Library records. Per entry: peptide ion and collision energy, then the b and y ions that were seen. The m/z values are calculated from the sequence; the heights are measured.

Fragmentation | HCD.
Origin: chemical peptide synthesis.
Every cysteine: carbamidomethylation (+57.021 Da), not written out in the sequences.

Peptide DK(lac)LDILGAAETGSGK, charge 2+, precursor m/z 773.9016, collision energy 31
147.113 (324) [y1]
204.134 (47) [y2]
291.166 (67) [y3]
316.150 (999) [b2]
348.188 (166) [y4]
429.234 (364) [b3]
449.235 (339) [y5]
485.266 (33) [b9^2+]
544.261 (368) [b4]
578.278 (78) [y6]
616.330 (89) [y13^2+]
649.315 (164) [y7]
657.345 (179) [b5]
672.338 (27) [b13^2+]
720.352 (130) [y8]
777.374 (705) [y9]
890.458 (461) [y10]
898.488 (11) [b8]
1003.542 (198) [y11]
1118.569 (318) [y12]
1199.615 (7) [b11]
1231.653 (276) [y13]

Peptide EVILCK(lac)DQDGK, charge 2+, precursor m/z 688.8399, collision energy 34
147.113 (148) [y1]
204.134 (215) [y2]
229.118 (999) [b2]
319.161 (142) [y3]
342.202 (254) [b3]
447.220 (192) [y4]
562.247 (339) [y5]
762.363 (444) [y6]

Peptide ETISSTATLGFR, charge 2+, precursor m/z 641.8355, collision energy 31
175.119 (397) [y1]
231.098 (502) [b2]
322.187 (88) [y2]
344.182 (102) [b3]
379.209 (379) [y3]
431.214 (65) [b4]
492.293 (215) [y4]
518.246 (32) [b5]
593.341 (306) [y5]
664.378 (458) [y6]
765.425 (419) [y7]
852.457 (561) [y8]
904.462 (84) [b9]
939.489 (999) [y9]
961.484 (5) [b10]
1052.573 (252) [y10]
1108.552 (12) [b11]

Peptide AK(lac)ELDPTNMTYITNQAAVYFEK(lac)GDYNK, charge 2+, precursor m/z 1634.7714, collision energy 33
147.113 (239) [y1]
261.156 (234) [y2]
272.160 (999) [b2]
401.203 (680) [b3]
539.246 (185) [y4]
596.267 (684) [y5]
629.314 (185) [b5]
796.384 (570) [y6]
925.426 (449) [y7]
1072.495 (350) [y8]
1072.498 (350) [b9]
1235.558 (609) [y9]
1334.626 (378) [y10]